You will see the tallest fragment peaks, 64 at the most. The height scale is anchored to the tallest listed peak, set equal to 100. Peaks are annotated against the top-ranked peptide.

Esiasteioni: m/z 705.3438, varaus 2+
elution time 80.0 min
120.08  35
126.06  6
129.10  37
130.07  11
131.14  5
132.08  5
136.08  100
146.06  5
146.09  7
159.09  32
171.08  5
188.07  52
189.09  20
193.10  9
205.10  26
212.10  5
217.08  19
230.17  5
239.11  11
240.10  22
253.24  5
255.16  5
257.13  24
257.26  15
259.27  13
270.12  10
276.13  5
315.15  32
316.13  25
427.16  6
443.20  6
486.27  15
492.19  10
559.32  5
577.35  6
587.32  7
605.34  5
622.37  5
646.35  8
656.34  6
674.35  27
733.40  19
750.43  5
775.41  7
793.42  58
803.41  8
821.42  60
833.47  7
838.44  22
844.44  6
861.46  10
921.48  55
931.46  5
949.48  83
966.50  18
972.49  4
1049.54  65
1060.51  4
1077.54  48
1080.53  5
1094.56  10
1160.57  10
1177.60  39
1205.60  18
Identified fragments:
ion	m/z
y1+	205.10
y8+	1080.53
b2+	217.08
b4+	486.27
b5+	587.32
b6+	674.35
b7+	821.42
b8+	949.48
b9+	1077.54
b10+	1205.60
y2-H2O+	315.15
y2-NH3+	316.13
y3-H2O+	443.20
b6-H2O+	656.34
b7-H2O+	803.41
b8-H2O+	931.46
b9-NH3+	1060.51
a2+	189.09
a5+	559.32
a6+	646.35
a7+	793.42
a8+	921.48
a9+	1049.54
a10+	1177.60
imm(F)	120.08
imm(W)	159.09
Potential peptides:
  SEIRTSFQQQW (prob. 99%)
Modifications: none | Theoretical neutral mass: 1408.6735 Da | Explained intensity: 58% | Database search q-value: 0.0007 | Measured neutral mass: 1408.673 Da | Order not shown by the fragments: S1-E2

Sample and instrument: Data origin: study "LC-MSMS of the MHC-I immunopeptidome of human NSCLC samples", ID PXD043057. This one is from Homo sapiens. Conditions of this sample: material: lung tumor tissue; clinical group: non-small cell lung carcinoma; extract: MHC class I immunoprecipitation (W6/32), eluted peptides. Was there a digestion step? No, the peptides were measured without protease treatment. The peptides were measured on orbitrap.